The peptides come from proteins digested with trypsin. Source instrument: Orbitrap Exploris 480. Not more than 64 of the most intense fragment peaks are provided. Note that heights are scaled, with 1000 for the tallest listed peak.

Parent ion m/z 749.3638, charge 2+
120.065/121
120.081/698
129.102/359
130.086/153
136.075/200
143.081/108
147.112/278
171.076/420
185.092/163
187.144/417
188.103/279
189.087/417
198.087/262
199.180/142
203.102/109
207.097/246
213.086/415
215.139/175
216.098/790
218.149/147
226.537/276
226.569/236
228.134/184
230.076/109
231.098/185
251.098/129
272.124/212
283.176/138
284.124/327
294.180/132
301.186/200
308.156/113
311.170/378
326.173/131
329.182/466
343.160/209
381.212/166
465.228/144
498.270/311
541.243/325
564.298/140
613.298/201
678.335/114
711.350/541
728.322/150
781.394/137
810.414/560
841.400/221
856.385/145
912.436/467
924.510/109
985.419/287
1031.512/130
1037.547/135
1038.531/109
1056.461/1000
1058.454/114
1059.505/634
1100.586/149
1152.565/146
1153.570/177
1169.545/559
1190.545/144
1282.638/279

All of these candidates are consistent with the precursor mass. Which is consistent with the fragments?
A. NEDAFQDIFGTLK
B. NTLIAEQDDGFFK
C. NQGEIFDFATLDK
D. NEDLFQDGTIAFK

The peptide is NTLIAEQDDGFFK (B). Match counts for b and y ions: 1 for A, 12 for B, 1 for C and 2 for D.

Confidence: secure, 99%
Explained peaks:
1056.46	y9
216.10	b2
120.08	Imm-F
1169.55	y10
329.18	b3
311.17	b3-H2O
129.10	y1-H2O
498.27	y4
985.42	y8
1282.64	y11
188.10	a2
147.11	y1
198.09	b2-H2O
613.30	y5
301.19	a3
130.09	y1-NH3
728.32	y6
856.39	y7
294.18	y2